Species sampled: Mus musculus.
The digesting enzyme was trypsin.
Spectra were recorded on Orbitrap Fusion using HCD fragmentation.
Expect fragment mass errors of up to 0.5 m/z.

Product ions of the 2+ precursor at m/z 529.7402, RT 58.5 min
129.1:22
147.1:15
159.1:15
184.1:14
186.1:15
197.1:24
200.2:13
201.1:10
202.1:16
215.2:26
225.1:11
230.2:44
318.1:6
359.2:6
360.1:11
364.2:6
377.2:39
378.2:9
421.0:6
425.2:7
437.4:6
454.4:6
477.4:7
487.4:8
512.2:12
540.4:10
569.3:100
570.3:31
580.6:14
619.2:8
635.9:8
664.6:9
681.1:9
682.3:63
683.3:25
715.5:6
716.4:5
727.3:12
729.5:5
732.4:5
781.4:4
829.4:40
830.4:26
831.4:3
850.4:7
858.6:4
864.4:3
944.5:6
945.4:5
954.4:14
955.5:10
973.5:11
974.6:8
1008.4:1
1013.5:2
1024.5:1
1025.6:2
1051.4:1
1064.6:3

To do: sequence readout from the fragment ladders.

The 2+ precursor at m/z 529.7402 corresponds to a neutral mass of 1057.466 Da.

y series, C-terminal end first, starting from the mass of water plus a proton (19.018):
y ion 425.2: +406.2 = residues left unassigned
y ion 512.2: +87.0 = S
y ion 569.3: +57.1 = G
y ion 682.3: +113.0 = L/I
y ion 829.4: +147.1 = F
y ion 944.5: +115.1 = D
Subtract the last y ion from the whole peptide (MH+): 114.0 = N

The b ladder begins at 1.007 (a proton) and is read from the N-terminus:
b2 230.2: +229.2 = a mass that would fit D + N, or K/Q + T
b3 377.2: +147.0 = F
b ion 781.4: +404.2 = residues left unassigned
Beyond the last b ion, up to the whole peptide (MH+, less water): 259.1 = a mass that would fit C + R, or K/Q + M

Between the cleavages of b 781.4 and y 425.2, by the precursor mass: 147.1 = F

From these steps alone: NDFLGSF<gap 259.1>. Each L may be isoleucine.

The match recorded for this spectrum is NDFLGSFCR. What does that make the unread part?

CR weighs 259.110, for the gap of 259.1.
The whole peptide comes to 1057.465 Da, against 1057.466 measured.

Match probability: 99%
Peak annotations:
425.2	y(3)
512.2	y(4)
569.3	y(5)
682.3	y(6)
829.4	y(7)
944.5	y(8)
230.2	b(2)
377.2	b(3)
781.4	b(7)
359.2	b(3)-H2O
360.1	b(3)-NH3
202.1	a(2)
378.2	b(3) iso1
570.3	y(5) iso1
683.3	y(6) iso1
830.4	y(7) iso1
945.4	y(8) iso1